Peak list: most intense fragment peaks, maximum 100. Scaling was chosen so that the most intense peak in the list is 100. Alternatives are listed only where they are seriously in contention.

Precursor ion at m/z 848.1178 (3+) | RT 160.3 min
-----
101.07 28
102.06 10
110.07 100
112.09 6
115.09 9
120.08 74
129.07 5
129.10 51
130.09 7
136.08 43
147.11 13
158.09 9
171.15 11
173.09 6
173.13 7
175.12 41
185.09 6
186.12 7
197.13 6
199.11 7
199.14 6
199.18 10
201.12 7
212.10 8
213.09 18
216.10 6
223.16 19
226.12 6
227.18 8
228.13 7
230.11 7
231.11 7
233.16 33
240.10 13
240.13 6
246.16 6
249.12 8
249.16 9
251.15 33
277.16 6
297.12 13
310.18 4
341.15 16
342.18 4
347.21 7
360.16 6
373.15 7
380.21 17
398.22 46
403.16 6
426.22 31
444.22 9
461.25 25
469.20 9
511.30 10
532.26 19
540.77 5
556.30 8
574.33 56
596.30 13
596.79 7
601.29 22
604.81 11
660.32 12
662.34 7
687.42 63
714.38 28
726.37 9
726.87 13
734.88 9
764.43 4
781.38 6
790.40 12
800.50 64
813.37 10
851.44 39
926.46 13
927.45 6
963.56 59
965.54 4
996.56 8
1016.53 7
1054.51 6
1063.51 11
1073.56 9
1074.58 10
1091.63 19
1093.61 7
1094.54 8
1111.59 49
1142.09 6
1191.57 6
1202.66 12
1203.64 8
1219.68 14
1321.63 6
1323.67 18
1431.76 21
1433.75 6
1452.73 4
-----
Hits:
  FIHLLRSEDPDQQYLILNTAR, probability 99%
Calculated mass: 2541.3340 Da
Protein match: Vacuolar protein sorting-associated protein 35 (VPS35, Q96QK1)
Taxon: Homo sapiens
Order not fixed by the main ion series: F1-H3, L5-E8, P10-D11
Ion assignments:
| m/z | ion |
|---|---|
| 101.07 | Imm-Q |
| 102.06 | Imm-E |
| 110.07 | Imm-H |
| 112.09 | Imm-R-NH3 |
| 120.08 | Imm-F |
| 136.08 | Imm-Y |
| 158.09 | y1-NH3 |
| 173.09 | TA internal |
| 175.12 | y1 |
| 185.09 | DP-CO internal |
| 199.18 | LL-CO internal |
| 213.09 | DP internal |
| 216.10 | NT internal |
| 223.16 | IH-CO internal |
| 227.18 | LL internal |
| 228.13 | LN internal |
| 233.16 | a2 |
| 246.16 | y2 |
| 249.16 | YL-CO internal |
| 251.15 | IH internal |
| 277.16 | YL internal |
| 341.15 | PDQ internal |
| 347.21 | y3 |
| 380.21 | b3-H2O |
| 398.22 | b3 |
| 444.22 | y4-NH3 |
| 461.25 | y4 |
| 469.20 | PDQQ internal |
| 511.30 | b4 |
| 556.30 | b9++ |
| 574.33 | y5 |
| 662.34 | b11++ |
| 687.42 | y6 |
| 726.37 | b12++ |
| 726.87 | b12++ 13C |
| 790.40 | b13++ |
| 800.50 | y7 |
| 963.56 | y8 |
| 996.56 | b8 |
| 1016.53 | y17++ |
| 1091.63 | y9 |
| 1111.59 | b9 |
| 1202.66 | y10-NH3 |
| 1219.68 | y10 |
| 1323.67 | b11 |
| 1431.76 | y12 |

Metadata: The sample is from Homo sapiens. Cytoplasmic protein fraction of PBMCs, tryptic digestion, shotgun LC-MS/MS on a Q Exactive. Sample details: material: peripheral blood mononuclear cells; treatment: inflammatory stimulation; extract: cytoplasmic protein fraction; method: Q Exactive, shotgun LC-MS/MS. Digest: trypsin. These are HCD spectra.